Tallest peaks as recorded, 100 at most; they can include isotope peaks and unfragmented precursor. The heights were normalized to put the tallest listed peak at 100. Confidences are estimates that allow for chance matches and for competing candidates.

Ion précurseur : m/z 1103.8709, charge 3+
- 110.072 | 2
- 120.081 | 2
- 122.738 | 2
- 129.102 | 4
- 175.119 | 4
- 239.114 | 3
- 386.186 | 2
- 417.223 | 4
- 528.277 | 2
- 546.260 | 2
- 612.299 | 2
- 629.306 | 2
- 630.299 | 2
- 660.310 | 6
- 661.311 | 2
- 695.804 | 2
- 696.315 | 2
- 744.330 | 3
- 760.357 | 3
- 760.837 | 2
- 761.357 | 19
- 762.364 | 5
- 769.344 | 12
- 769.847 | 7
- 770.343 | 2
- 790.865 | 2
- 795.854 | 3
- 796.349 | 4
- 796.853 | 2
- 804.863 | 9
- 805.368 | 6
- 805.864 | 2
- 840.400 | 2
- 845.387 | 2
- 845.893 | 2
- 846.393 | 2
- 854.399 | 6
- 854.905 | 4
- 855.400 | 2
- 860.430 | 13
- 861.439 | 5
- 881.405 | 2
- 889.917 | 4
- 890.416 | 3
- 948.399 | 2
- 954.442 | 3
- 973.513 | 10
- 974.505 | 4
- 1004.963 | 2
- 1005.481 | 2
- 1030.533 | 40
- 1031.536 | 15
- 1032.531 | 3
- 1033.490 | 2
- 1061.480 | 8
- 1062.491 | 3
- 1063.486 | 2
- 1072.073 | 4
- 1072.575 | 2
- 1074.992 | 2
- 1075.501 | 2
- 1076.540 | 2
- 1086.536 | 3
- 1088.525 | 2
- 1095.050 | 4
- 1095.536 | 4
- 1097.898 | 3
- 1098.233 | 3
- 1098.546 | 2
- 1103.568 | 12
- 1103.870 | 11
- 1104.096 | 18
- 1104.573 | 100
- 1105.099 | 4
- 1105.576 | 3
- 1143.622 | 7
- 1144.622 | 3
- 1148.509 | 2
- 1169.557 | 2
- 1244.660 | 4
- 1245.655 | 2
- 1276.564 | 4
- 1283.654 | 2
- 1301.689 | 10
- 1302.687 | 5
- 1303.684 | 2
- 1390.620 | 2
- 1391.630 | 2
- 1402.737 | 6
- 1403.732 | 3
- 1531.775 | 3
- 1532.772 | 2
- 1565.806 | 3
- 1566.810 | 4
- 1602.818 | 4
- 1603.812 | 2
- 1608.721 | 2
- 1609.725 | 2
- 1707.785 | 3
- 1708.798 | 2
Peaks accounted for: 1030.533 [y10], 761.357 [y7], 1031.536 [y10 iso1], 860.430 [y8], 769.344 [b15²⁺], 1103.870 [p³⁺], 1301.689 [y13], 973.513 [y9], 804.863 [b16²⁺], 1061.480 [b10], 769.847 [b15²⁺ iso1], 1143.622 [y11], 660.310 [y6], 854.399 [b17²⁺], 1402.737 [y14], 805.368 [b16²⁺ iso1], 1302.687 [y13 iso1], 762.364 [y7 iso1], 861.439 [y8 iso1], 417.223 [y4], 1244.660 [y12], 1276.564 [b13], 889.917 [b18²⁺], 796.349 [b16-NH3²⁺], 854.905 [b17²⁺ iso1], 1602.818 [y16], 175.119 [y1], 1062.491 [b10 iso1], 744.330 [b7], 954.442 [b19²⁺], 1531.775 [y15], 1403.732 [y14 iso1], 1144.622 [y11 iso1], 795.854 [b16-H2O²⁺], 239.114 [b2], 1032.531 [y10 iso2], 1707.785 [b17], 890.416 [b18²⁺ iso1], 770.343 [b15²⁺ iso2], 120.081 [immonium F], 661.311 [y6 iso1], 1245.655 [y12 iso1], 695.804 [b14²⁺], 1074.992 [b22-H2O²⁺], 386.186 [b3], 1608.721 [b16], 1033.490 [b21²⁺], 629.306 [b6], 760.837 [b15-NH3²⁺], 948.399 [b9], 1603.812 [y16 iso1], 805.864 [b16²⁺ iso2], 110.072 [immonium H], 1283.654 [y26²⁺], 845.893 [b17-H2O²⁺ iso1], 1532.772 [y15 iso1], 1075.501 [b22-H2O²⁺ iso1], 855.400 [b17²⁺ iso2], 1004.963 [b20²⁺], 1391.630 [b14 iso1], 546.260 [y5], 846.393 [b17-H2O²⁺ iso2], 1390.620 [b14], 1708.798 [b17 iso1], 845.387 [b17-H2O²⁺], 881.405 [b18-NH3²⁺], 1609.725 [b16 iso1], 1063.486 [b10 iso2], 1303.684 [y13 iso2], 1148.509 [b11], 796.853 [b16-NH3²⁺ iso1]
Candidates, best first:
  THFATADM(ox)GISGANFAVAETGTIGLVTNEGNAR | 0.99
Bond coverage: 25 of 32; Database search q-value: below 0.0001; Species: Nitratidesulfovibrio vulgaris; Order not fixed by the main ion series: T1-H2, A4-A6, M8-G9, G12-A13, G30-A32

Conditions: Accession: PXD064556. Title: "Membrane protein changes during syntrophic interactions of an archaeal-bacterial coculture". Organisms in this study: Nitratidesulfovibrio vulgaris str. Hildenborough and Methanococcus maripaludis S2. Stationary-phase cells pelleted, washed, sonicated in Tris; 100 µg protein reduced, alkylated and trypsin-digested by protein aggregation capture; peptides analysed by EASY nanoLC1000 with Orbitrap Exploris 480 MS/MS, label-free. Cleaved with trypsin. Spectra were recorded on Orbitrap Exploris 480 using HCD fragmentation.